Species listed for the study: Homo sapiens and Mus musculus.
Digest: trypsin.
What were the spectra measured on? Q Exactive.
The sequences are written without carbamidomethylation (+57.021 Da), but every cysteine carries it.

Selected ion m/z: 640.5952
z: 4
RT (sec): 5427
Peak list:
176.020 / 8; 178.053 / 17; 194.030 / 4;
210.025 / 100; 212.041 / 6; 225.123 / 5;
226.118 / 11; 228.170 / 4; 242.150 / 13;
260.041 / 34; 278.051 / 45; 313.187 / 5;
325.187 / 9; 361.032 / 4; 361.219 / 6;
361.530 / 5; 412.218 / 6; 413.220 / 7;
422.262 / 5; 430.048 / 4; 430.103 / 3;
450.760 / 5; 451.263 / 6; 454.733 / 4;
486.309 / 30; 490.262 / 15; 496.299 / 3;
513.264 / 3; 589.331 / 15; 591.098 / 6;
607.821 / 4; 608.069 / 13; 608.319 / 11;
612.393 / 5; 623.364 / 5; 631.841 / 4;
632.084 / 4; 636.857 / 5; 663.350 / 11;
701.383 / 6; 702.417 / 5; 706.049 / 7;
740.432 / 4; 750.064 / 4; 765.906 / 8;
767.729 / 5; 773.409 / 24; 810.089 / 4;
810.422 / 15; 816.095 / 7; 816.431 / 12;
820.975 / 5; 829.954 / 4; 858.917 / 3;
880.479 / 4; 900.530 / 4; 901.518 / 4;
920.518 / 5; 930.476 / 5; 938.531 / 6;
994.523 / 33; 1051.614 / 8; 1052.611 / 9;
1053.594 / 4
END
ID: IQAMKPMTKEEWDARQSIIRK, probability 0.99
PTMs: none; Formula: C111H187N33O32S2; Precursor mass error: +2.2 ppm; Matched intensity: 27%; Observed mass: 2558.352 Da
Peak labels: 225.123 b(2)-17 | 242.150 b(2) | 313.187 b(3) | 486.309 y(8)^2+ | 636.857 y(10)^2+ | 663.350 y(16)^3+ | 701.383 y(11)^2+ | 706.049 y(17)^3+ | 765.906 y(12)^2+ | 773.409 y(19)^3+ | 816.095 y(20)^3+ | 816.431 y(20)^3+ isotope | 829.954 y(13)^2+ | 880.479 y(14)^2+ | 994.523 y(16)^2+